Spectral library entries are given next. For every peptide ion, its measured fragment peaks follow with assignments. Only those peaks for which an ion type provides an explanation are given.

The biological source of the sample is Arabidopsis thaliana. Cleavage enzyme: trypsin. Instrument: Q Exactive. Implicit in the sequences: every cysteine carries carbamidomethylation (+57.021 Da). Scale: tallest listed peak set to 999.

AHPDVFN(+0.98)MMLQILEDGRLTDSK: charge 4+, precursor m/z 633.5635
373.193 98 int MLQ
421.186 85 b4
510.754 134 y9(2+)
520.253 276 b5
567.297 440 y10(2+)
574.255 231 int PDVFN(+0.98)
623.840 511 y11(2+)
667.323 160 b6
679.362 630 y12-NH3(2+)
687.861 398 y12(2+)
705.291 131 int PDVFN(+0.98)M
744.405 432 y13(2+)
776.430 281 y7
782.349 576 b7
809.930 309 y14(2+)
885.396 135 a8
891.454 267 y8
913.389 888 b8
932.964 86 y16(2+)
1002.485 156 y9-H2O
1020.498 666 y9
1044.431 751 b9
1115.566 131 y10-H2O
1133.583 999 y10
1157.522 195 b10
1246.665 522 y11
1285.571 105 b11
1357.704 116 y12-NH3
1374.731 156 y12
Confidence: confident